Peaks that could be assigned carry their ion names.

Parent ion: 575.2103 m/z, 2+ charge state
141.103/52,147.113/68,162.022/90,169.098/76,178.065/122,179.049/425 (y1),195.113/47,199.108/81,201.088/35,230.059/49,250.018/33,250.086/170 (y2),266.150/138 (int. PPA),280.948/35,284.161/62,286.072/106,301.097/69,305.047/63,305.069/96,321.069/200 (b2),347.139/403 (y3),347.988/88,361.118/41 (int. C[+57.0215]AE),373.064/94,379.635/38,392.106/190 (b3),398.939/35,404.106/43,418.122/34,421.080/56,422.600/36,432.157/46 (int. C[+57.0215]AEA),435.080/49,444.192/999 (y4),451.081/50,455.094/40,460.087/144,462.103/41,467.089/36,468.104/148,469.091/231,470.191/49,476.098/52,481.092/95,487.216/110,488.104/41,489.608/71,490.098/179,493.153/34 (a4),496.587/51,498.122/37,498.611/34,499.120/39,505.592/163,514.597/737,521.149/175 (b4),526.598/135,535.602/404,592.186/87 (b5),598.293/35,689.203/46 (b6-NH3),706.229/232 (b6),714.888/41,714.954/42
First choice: C[+57.0215]C[+57.0215]AEANPPAC[+57.0215]
Confidence: 99%
Lower-ranked matches: none found
PTMs: carbamidomethylation on C1, carbamidomethylation on C2 and carbamidomethylation on C10 | Chemical formula: C43H68N14O17S3 | Calculated mass: 1148.4049 Da | Organism: Mus musculus

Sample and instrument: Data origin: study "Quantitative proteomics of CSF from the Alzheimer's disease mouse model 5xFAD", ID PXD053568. Sample species: Mus musculus. The study tests how amyloid pathology in the 5xFAD Alzheimer's disease mouse model changes the cerebrospinal fluid proteome, using an improved CSF collection method. CSF from 7-month-old 5xFAD mice and wild-type littermates (n = 5 each) was analysed by label-free LC-MS/MS with both data-dependent and data-independent acquisition. The sample: material: cerebrospinal fluid. The proteins underwent trypsin digestion. How were the spectra acquired? On Q Exactive HF, using HCD.